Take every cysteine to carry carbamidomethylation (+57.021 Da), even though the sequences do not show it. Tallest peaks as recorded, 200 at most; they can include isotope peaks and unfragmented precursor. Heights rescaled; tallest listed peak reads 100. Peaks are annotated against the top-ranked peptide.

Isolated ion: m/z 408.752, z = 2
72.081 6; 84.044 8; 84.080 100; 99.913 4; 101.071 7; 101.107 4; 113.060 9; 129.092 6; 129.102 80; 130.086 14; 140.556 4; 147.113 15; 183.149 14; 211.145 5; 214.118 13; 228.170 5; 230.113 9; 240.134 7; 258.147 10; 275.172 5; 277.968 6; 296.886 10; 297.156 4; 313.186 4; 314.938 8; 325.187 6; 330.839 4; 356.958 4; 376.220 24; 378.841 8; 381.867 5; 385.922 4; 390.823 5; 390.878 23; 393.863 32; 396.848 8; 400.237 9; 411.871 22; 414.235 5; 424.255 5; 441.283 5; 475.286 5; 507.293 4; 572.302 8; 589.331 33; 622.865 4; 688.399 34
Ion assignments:
imm V: 72.08
imm Q-NH3: 84.04
imm K-NH3: 84.08
imm Q: 101.07
a1: 101.11
y1-H2O: 129.10
y1-NH3: 130.09
y1: 147.11
b2-NH3: 211.15
b2: 228.17
y2-NH3: 258.15
y2: 275.17
int. VNV: 313.19
b3-NH3: 325.19
y3: 376.22
parent-NH3²⁺: 400.24
int. VNVT: 414.24
b4-NH3: 424.26
b4: 441.28
y4: 475.29
y5-NH3: 572.30
y5: 589.33
y6: 688.40
Plausible peptides:
1) KVNVTQK (prob. 99%)
Theoretical neutral mass: 815.4865 Da
Cleavages seen: 6 of 6
From protein: Ribosomal protein RPL4 (RPL4, S8ESF3)
Residues: 146-152
Protein's organism: Toxoplasma gondii
Observed mass: 815.489 Da

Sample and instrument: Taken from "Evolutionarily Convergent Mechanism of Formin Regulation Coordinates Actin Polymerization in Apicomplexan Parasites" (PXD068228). Sample species: Toxoplasma gondii ME49. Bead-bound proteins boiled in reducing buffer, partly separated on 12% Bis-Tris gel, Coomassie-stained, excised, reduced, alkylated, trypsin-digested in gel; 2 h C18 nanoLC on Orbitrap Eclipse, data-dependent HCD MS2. Digestion protease: trypsin. For these measurements the instrument was Orbitrap Eclipse.